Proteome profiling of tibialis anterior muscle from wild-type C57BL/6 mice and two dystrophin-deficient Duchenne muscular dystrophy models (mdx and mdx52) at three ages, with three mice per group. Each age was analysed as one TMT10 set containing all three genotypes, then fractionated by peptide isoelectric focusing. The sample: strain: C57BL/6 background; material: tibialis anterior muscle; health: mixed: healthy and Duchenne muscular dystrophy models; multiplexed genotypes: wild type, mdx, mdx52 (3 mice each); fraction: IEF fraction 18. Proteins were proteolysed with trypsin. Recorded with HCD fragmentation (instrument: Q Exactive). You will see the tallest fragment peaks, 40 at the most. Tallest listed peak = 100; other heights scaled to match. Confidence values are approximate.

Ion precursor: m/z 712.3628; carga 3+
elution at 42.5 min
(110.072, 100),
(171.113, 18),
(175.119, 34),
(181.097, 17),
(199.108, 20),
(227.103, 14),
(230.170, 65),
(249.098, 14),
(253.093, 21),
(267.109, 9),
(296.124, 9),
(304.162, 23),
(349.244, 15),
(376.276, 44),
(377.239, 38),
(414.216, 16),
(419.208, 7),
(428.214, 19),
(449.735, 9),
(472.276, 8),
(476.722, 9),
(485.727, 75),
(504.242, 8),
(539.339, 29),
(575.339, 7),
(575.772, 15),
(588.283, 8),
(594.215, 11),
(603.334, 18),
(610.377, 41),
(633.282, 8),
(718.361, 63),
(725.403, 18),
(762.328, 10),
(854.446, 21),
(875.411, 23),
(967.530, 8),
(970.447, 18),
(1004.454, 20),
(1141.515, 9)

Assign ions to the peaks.
y1 (376.28), y2 (539.34), y3 (610.38), y4 (725.40), y5 (854.45), y6 (967.53), b1 (377.24), b3 (603.33), b4 (718.36), b5++ (428.21), b6 (970.45), b6++ (485.73), b5-H2O++ (419.21), b6-H2O++ (476.72), b8-H2O++ (575.77), a1 (349.24), a3 (575.34), PT-CO internal (171.11), PT-H2O internal (181.10), PT internal (199.11), PE internal (227.10), DH internal (253.09), PEDHD internal (594.22), imm. H (110.07), cleaved tag (230.17)

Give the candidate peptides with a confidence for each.
- (+229.16)-FPEDHDPTIEDAYK(+229.16): very high

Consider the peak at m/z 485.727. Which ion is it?
The peak at m/z 485.727 belongs to b6++, i.e. the first 6 residues (FPEDHD), charge 2+.